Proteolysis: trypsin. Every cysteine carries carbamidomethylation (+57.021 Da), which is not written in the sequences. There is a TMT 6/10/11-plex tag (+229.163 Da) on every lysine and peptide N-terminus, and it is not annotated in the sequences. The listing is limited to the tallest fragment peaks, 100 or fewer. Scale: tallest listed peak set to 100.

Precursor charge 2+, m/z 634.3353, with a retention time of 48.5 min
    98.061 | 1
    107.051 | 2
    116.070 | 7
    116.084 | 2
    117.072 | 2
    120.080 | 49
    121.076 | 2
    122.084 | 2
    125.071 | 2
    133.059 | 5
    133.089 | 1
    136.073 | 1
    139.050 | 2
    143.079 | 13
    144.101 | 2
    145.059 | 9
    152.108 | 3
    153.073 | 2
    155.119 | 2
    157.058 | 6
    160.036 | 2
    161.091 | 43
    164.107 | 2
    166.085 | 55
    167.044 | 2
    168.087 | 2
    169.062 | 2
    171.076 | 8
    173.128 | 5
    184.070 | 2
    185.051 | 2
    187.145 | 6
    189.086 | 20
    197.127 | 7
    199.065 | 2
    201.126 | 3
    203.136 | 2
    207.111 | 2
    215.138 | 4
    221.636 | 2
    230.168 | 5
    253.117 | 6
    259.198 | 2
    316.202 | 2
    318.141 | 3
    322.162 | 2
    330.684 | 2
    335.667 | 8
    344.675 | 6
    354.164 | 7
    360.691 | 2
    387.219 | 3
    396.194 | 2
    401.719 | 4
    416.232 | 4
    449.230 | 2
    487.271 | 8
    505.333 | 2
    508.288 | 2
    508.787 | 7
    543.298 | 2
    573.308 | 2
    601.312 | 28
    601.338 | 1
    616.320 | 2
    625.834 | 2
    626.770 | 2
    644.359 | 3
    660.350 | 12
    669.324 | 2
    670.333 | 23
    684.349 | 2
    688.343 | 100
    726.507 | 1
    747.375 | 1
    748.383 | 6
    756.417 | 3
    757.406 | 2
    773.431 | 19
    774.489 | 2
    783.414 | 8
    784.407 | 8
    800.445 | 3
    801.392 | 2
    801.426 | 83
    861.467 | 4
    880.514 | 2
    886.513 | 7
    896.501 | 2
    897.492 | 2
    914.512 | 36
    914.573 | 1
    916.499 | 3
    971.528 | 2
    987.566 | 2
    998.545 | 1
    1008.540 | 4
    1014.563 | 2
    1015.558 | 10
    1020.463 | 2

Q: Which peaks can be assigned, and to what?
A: 166.085: y1, 253.117: y2, 354.164: y3, 416.232: b2, 487.271: b3, 601.312: b4, 688.343: b5, 801.426: b6, 914.512: b7, 1015.558: b8, 670.333: b5-18, 783.414: b6-18, 784.407: b6-17, 896.501: b7-18, 897.492: b7-17, 259.198: a1, 660.350: a5, 773.431: a6, 886.513: a7, 987.566: a8, 161.091: int. TS-28, 171.076: int. TS-18, 187.145: int. IT-28, 189.086: int. TS, 197.127: int. IT-18, 215.138: int. IT, 120.080: imm. F, 230.168: tag ion

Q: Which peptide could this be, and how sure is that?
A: GEANSIITSF [secure]

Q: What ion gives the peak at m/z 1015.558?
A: The peak at m/z 1015.558 is b8: the first 8 residues (GEANSIIT), charge 1+.